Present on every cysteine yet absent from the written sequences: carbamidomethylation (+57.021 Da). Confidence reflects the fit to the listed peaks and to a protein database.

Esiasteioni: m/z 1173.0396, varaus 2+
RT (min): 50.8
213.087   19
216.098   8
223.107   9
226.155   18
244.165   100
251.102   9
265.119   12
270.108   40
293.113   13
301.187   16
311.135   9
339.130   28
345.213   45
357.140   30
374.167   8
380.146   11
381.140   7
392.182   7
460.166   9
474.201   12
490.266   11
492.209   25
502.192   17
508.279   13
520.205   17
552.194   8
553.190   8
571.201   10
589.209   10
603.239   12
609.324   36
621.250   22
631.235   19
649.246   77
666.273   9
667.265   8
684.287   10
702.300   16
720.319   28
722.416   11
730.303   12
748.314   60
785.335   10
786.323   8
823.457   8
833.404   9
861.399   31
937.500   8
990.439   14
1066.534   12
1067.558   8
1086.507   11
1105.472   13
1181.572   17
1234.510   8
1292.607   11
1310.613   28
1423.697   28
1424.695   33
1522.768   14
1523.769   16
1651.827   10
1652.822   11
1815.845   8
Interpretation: SSPN[Deamidated]GSYEVIEDENTLTYTPK (moderate, 80%)
Assigned peaks:
244.17 → y_2
345.21 → y_3
508.28 → y_4
609.32 → y_5
722.42 → y_6
823.46 → y_7
937.50 → y_8
1066.53 → y_9
1181.57 → y_10
1310.61 → y_11
1423.70 → y_12
1522.77 → y_13
226.16 → y_2-18
490.27 → y_4-18
1292.61 → y_11-18
270.11 → internal PN[Deamidated]G
357.14 → internal SPN[Deamidated]G
380.15 → internal SYE
392.18 → internal YEV
460.17 → internal DENT
520.21 → internal PN[Deamidated]GSY
649.25 → internal PN[Deamidated]GSYE
1424.70 → y_12 isotope
1523.77 → y_13 isotope

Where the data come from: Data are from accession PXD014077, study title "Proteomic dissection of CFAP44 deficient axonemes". The sample is from Leishmania mexicana MHOM/GT/2001/U1103. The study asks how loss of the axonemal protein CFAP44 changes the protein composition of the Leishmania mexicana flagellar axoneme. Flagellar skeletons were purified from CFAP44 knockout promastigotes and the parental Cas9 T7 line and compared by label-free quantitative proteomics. Conditions of this sample: strain: MHOM/GT/2001/U1103 Cas9 T7; material: flagellar skeletons (axonemes) of promastigotes; genotype: parental (Cas9 T7); extract: detergent- and salt-insoluble flagellar skeleton fraction. Proteolysis was carried out with trypsin. Run on Q Exactive, fragmented with HCD.